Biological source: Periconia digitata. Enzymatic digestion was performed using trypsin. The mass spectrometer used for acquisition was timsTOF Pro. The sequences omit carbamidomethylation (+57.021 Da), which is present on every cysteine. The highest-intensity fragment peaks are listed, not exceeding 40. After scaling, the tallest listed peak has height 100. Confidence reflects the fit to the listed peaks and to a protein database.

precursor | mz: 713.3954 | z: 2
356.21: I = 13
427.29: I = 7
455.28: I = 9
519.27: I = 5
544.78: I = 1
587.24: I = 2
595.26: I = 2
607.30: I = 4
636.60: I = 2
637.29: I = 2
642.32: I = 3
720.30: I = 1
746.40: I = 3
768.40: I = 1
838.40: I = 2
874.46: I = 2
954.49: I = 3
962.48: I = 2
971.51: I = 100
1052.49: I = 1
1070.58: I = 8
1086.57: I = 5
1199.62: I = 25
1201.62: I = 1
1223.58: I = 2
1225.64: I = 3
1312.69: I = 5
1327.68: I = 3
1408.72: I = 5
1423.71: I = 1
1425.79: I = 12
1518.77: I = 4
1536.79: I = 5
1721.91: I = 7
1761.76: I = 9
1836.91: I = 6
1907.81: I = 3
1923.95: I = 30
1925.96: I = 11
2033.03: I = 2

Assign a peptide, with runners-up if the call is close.
IIEVPQNLAATEK (confidence 99%)

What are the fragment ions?
971.51 [y9]; 1199.62 [y11]; 356.21 [b3]; 1425.79 [prec]; 455.28 [b4]; 1070.58 [y10]; 427.29 [a4]; 1312.69 [y12]; 519.27 [y5]; 746.40 [y7]; 954.49 [y9-17]; 874.46 [y8]

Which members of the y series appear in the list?
y5, y7, y8, y9, y10, y11 and y12.

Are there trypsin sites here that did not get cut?
No, none.

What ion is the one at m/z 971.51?
The identity of the m/z 971.51 peak is y9: the last 9 residues (PQNLAATEK), charge 1+.